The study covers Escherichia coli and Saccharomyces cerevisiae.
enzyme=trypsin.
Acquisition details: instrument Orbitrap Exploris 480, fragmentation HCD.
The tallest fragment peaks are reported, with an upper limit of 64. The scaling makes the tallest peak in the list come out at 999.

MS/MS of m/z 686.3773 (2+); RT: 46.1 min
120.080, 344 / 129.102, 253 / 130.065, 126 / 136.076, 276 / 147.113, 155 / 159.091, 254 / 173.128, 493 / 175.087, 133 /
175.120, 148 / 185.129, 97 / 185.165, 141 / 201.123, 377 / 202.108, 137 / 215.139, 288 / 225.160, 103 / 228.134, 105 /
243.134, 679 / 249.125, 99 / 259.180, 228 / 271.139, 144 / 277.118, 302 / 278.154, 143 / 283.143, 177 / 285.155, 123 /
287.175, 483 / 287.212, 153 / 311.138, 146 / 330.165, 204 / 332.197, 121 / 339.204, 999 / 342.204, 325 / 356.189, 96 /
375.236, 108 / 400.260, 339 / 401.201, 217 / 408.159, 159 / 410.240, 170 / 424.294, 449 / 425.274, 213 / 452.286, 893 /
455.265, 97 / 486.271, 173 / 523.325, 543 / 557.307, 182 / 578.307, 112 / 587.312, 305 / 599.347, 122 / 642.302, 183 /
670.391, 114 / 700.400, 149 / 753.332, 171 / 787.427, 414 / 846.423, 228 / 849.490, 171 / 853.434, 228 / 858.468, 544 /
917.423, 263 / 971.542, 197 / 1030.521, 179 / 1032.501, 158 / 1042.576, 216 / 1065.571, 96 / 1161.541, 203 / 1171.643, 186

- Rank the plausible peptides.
  SIEALASLPDSLR
Confidence: 99%

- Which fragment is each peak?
  858.468: y8, 173.128: a2, 787.427: y7, 201.123: b2, 587.312: y5, 401.201: b4, 1042.576: y10, 330.165: b3, 971.542: y9, 1171.643: y11, 486.271: y9²⁺, 700.400: y6, 175.120: y1, 375.236: y3

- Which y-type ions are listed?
  y1, y3, y5, y6, y7, y8, y9, y10 and y11.

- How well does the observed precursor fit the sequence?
  theoretical_mz=686.3775; error=-0.4 ppm.

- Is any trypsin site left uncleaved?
  No missed cleavages.

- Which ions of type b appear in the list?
  b2, b3 and b4.